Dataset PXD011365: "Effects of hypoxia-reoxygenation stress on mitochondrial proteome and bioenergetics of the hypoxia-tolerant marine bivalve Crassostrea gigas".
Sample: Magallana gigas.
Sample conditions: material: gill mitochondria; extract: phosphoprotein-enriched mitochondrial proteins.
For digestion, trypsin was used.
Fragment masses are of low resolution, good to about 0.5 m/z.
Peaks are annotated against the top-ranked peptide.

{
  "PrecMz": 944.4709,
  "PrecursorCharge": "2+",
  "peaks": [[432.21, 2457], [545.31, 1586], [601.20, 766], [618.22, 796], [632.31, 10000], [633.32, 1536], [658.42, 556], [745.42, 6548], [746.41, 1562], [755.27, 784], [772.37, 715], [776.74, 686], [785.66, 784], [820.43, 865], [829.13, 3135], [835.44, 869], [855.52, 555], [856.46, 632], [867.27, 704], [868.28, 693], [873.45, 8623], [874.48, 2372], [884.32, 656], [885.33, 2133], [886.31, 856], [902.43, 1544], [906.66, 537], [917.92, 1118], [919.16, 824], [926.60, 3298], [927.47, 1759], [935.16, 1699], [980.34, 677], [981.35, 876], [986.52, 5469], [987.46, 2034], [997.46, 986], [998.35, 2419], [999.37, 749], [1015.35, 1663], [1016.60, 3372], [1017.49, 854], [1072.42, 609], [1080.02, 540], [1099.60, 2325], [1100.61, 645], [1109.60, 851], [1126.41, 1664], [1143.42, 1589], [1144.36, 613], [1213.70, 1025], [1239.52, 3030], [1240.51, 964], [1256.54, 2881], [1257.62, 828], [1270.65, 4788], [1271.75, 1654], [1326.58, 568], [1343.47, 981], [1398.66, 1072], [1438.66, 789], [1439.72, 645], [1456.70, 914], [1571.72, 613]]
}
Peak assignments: 432.21 y4 | 545.31 y5 +I | 632.31 y6 +S | 745.42 y7 +L | 873.45 y8 +Q | 986.52 y9 +L | 1099.60 y10 +L | 1213.70 y11 +N | 1270.65 y12 +G | 1398.66 y13 +Q | 618.22 b6 | 902.43 b9 +GNL | 1015.35 b10 +L | 1143.42 b11 +Q | 1256.54 b12 +L | 1343.47 b13 +S | 1456.70 b14 +I | 1571.72 b15 +D | 855.52 y8-H2O | 856.46 y8-NH3 | 601.20 b6-NH3 | 772.37 b8-NH3 | 884.32 b9-H2O | 885.33 b9-NH3 | 997.46 b10-H2O | 998.35 b10-NH3 | 1126.41 b11-NH3 | 1239.52 b12-NH3 | 1326.58 b13-NH3 | 1438.66 b14-H2O | 633.32 y6 13C | 746.41 y7 13C | 874.48 y8 13C | 886.31 b9-NH3 13C | 987.46 y9 13C | 999.37 b10-NH3 13C | 1100.61 y10 13C | 1144.36 b11 13C | 1240.51 b12-NH3 13C | 1257.62 b12 13C | 1271.75 y12 13C
Top hit: ACSNNQGNLLQLSIDAAR 99%
Elemental formula: C76H130N26O28S; Calculated monoisotopic mass: 1886.9269 Da; Precursor error: +0.2 ppm; Intensity explained: 76%; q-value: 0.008; Protein: methylmalonyl-CoA mutase (CGI_10009501, K1QE55); Location: 527-544; Observed mass: 1886.927 Da